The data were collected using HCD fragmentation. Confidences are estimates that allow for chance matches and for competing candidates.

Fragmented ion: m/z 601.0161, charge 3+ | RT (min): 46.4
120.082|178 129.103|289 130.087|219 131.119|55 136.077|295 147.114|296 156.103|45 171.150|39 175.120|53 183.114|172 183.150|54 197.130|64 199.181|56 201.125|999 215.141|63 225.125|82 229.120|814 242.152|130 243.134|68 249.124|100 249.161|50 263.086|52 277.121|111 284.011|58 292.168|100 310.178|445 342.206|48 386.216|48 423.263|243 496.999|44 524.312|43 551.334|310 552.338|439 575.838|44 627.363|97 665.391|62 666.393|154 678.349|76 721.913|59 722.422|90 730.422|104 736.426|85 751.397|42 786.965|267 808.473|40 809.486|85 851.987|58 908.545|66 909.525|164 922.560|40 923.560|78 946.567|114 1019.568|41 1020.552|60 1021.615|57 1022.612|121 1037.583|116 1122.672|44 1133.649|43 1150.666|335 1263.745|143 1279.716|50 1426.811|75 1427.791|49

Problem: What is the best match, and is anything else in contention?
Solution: VELQTQRPIALELYK
Assignment confidence: confident, 99%
Lower-ranked matches: none in contention

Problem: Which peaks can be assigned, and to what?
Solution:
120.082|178 [?] 129.103|289 [y1-H2O] 130.087|219 [y1-NH3] 131.119|55 [?] 136.077|295 [imm. Y] 147.114|296 [y1] 156.103|45 [?] 171.150|39 [?] 175.120|53 [?] 183.114|172 [?] 183.150|54 [?] 197.130|64 [?] 199.181|56 [?] 201.125|999 [a2] 215.141|63 [int. EL-CO] 225.125|82 [int. EL-H2O] 229.120|814 [b2] 242.152|130 [int. LQ] 243.134|68 [int. EL] 249.124|100 [?] 249.161|50 [?] 263.086|52 [?] 277.121|111 [?] 284.011|58 [?] 292.168|100 [y2-H2O] 310.178|445 [y2] 342.206|48 [b3] 386.216|48 [int. TQR] 423.263|243 [y3] 496.999|44 [?] 524.312|43 [int. PIALE] 551.334|310 [?] 552.338|439 [?] 575.838|44 [?] 627.363|97 [?] 665.391|62 [y5] 666.393|154 [y11²⁺] 678.349|76 [?] 721.913|59 [y12-NH3²⁺] 722.422|90 [?] 730.422|104 [y12²⁺] 736.426|85 [y6] 751.397|42 [?] 786.965|267 [y13²⁺] 808.473|40 [?] 809.486|85 [?] 851.987|58 [?] 908.545|66 [?] 909.525|164 [?] 922.560|40 [?] 923.560|78 [?] 946.567|114 [y8] 1019.568|41 [?] 1020.552|60 [?] 1021.615|57 [?] 1022.612|121 [?] 1037.583|116 [?] 1122.672|44 [?] 1133.649|43 [?] 1150.666|335 [?] 1263.745|143 [?] 1279.716|50 [?] 1426.811|75 [?] 1427.791|49 [?]